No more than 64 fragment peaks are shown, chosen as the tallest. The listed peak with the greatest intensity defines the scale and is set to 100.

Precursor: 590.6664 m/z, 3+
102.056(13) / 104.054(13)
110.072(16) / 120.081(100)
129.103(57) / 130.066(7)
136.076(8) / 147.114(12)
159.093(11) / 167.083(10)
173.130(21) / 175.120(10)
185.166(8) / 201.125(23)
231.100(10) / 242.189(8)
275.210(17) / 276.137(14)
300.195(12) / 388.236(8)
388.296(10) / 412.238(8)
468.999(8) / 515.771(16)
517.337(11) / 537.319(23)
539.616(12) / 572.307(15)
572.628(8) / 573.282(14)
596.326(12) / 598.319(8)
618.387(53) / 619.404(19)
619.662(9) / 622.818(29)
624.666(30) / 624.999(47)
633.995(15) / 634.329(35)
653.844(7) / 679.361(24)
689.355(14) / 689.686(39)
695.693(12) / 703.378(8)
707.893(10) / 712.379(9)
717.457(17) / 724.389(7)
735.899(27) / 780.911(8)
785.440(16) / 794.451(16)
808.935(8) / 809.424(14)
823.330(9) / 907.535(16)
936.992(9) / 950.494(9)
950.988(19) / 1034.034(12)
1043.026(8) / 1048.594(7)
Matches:
* SLVILVDSSADIPRER (confidence 0.99)
Modified residues: none | Theoretical neutral mass: 1768.9683 Da | Precursor error: +5.1 ppm | Explained intensity: 19% | Bonds covered: 8 of 15 | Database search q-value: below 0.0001
Interpreted peaks:
102.06 imm. E
173.13 a_2
175.12 y_1
201.13 b_2
300.20 b_3
515.77 y_9²⁺
573.28 y_10²⁺
622.82 y_11²⁺
679.36 y_12²⁺
735.90 y_13²⁺
785.44 y_6

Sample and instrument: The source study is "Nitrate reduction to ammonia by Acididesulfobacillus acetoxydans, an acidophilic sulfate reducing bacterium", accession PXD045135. The sample was prepared from Acididesulfobacillus acetoxydans. Experimental condition: strain: DSM 29876; material: cells; medium: anoxic basal medium with glycerol and yeast extract; time: mid-exponential phase; treatment: sulfate as electron acceptor (20 mM sulfate). Digestion enzyme: trypsin. Instrument = Orbitrap Exploris 480; fragmentation = HCD.